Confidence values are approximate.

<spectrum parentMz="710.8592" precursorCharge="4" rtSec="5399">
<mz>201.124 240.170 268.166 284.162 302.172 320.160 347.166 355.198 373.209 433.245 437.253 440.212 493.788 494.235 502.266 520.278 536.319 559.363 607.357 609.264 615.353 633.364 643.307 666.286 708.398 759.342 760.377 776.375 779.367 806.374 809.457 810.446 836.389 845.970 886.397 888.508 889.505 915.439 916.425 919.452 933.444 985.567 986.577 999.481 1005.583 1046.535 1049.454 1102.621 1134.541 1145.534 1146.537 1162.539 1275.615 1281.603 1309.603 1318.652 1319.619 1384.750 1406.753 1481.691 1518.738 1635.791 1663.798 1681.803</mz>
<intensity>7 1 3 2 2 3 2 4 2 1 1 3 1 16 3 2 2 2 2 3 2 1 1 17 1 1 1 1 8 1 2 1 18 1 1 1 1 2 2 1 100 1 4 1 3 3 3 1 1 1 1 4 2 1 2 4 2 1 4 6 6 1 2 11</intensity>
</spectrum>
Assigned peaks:
ion	m/z
b(2)+	201.124
int(IPG)	268.166
b(3)-H2O+	284.162
b(3)+	302.172
int(TAF)	320.160
y(3)+	347.166
b(4)-H2O+	355.198
b(4)+	373.209
int(TAFI)	433.245
int(PGLGD)	440.212
y(4)+	494.235
b(5)-H2O+	502.266
b(5)+	520.278
y(5)+	609.264
b(6)-H2O+	615.353
b(6)+	633.364
y(6)+	666.286
y(7)+	779.367
y(8)+	836.389
y(9)+	933.444
b(14)+	1518.738
b(15)-H2O+	1663.798
b(15)+	1681.803
Proposed sequence: TVTAFIDQGLDDKNYIIPGLGDFGDR [almost certain]
Molecular formula: C127H194N32O42
Theoretical neutral mass: 2839.4028 Da
Explained intensity: 74%
Backbone bonds with an ion: 14 of 25
Protein match: uracil phosphoribosyltransferase (SMACR_07016, A0A8S8ZFL1)
Protein's organism: Sordaria macrospora
Precursor neutral mass: 2839.408 Da

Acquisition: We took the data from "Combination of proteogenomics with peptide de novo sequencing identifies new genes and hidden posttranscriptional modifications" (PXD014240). organism=Sordaria macrospora. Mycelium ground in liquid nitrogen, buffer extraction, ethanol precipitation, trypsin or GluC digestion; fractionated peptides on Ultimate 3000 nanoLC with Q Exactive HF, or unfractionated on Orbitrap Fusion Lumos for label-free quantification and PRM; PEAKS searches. Conditions of this sample: strain: R19027 (wild type); genotype: wild type; genome: PRJNA391581; material: mycelium; time: 7 days; medium: BMM liquid medium; method: trypsin digestion, pH 8. Digestion enzyme: trypsin.